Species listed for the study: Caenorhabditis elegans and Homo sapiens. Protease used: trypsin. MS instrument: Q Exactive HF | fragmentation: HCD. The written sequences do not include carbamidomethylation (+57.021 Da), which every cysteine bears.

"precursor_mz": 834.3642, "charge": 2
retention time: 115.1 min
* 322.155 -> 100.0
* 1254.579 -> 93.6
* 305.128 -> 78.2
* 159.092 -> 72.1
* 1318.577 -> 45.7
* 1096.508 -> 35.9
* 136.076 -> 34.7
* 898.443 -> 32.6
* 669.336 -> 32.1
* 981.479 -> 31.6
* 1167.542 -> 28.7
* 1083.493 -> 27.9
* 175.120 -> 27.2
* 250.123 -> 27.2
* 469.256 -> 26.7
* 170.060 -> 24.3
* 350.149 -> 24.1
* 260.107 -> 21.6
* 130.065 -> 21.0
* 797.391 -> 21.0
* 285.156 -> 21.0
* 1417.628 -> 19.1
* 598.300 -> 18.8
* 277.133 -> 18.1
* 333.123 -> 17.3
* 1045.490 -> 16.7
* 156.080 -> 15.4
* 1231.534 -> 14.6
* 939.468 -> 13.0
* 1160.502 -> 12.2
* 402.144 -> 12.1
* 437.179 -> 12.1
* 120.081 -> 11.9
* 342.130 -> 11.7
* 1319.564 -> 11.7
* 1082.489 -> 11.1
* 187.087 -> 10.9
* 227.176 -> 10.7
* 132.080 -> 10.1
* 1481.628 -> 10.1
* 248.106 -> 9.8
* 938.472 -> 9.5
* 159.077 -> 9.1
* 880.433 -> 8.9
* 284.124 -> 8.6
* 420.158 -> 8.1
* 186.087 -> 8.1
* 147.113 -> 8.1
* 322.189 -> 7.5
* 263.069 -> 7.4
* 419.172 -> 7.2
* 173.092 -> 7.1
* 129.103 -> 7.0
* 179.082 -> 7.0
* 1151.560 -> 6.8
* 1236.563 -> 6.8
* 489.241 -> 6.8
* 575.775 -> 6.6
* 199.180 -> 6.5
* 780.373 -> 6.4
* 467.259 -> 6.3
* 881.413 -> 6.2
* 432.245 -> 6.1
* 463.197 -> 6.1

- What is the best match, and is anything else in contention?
  1. WYSADM(+15.99)TQAEFFR	firm

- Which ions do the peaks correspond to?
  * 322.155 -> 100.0 [a(2)]
* 1254.579 -> 93.6 [y(11)-CH4SO]
* 305.128 -> 78.2 [none]
* 159.092 -> 72.1 [imm. W]
* 1318.577 -> 45.7 [y(11)]
* 1096.508 -> 35.9 [y(9)-CH4SO]
* 136.076 -> 34.7 [imm. Y]
* 898.443 -> 32.6 [y(7)]
* 669.336 -> 32.1 [y(5)]
* 981.479 -> 31.6 [y(8)-CH4SO]
* 1167.542 -> 28.7 [y(10)-CH4SO]
* 1083.493 -> 27.9 [none]
* 175.120 -> 27.2 [y(1)]
* 250.123 -> 27.2 [none]
* 469.256 -> 26.7 [y(3)]
* 170.060 -> 24.3 [none]
* 350.149 -> 24.1 [b(2)]
* 260.107 -> 21.6 [none]
* 130.065 -> 21.0 [none]
* 797.391 -> 21.0 [y(6)]
* 285.156 -> 21.0 [none]
* 1417.628 -> 19.1 [none]
* 598.300 -> 18.8 [y(4)]
* 277.133 -> 18.1 [none]
* 333.123 -> 17.3 [none]
* 1045.490 -> 16.7 [y(8)]
* 156.080 -> 15.4 [none]
* 1231.534 -> 14.6 [y(10)]
* 939.468 -> 13.0 [none]
* 1160.502 -> 12.2 [y(9)]
* 402.144 -> 12.1 [none]
* 437.179 -> 12.1 [b(3)]
* 120.081 -> 11.9 [imm. F]
* 342.130 -> 11.7 [none]
* 1319.564 -> 11.7 [none]
* 1082.489 -> 11.1 [none]
* 187.087 -> 10.9 [none]
* 227.176 -> 10.7 [none]
* 132.080 -> 10.1 [none]
* 1481.628 -> 10.1 [y(12)]
* 248.106 -> 9.8 [none]
* 938.472 -> 9.5 [none]
* 159.077 -> 9.1 [internal SA]
* 880.433 -> 8.9 [y(7)-H2O]
* 284.124 -> 8.6 [none]
* 420.158 -> 8.1 [none]
* 186.087 -> 8.1 [none]
* 147.113 -> 8.1 [none]
* 322.189 -> 7.5 [y(2)]
* 263.069 -> 7.4 [internal DM(+15.99)]
* 419.172 -> 7.2 [b(3)-H2O]
* 173.092 -> 7.1 [none]
* 129.103 -> 7.0 [none]
* 179.082 -> 7.0 [none]
* 1151.560 -> 6.8 [none]
* 1236.563 -> 6.8 [none]
* 489.241 -> 6.8 [none]
* 575.775 -> 6.6 [none]
* 199.180 -> 6.5 [none]
* 780.373 -> 6.4 [y(6)-NH3]
* 467.259 -> 6.3 [none]
* 881.413 -> 6.2 [y(7)-NH3]
* 432.245 -> 6.1 [none]
* 463.197 -> 6.1 [none]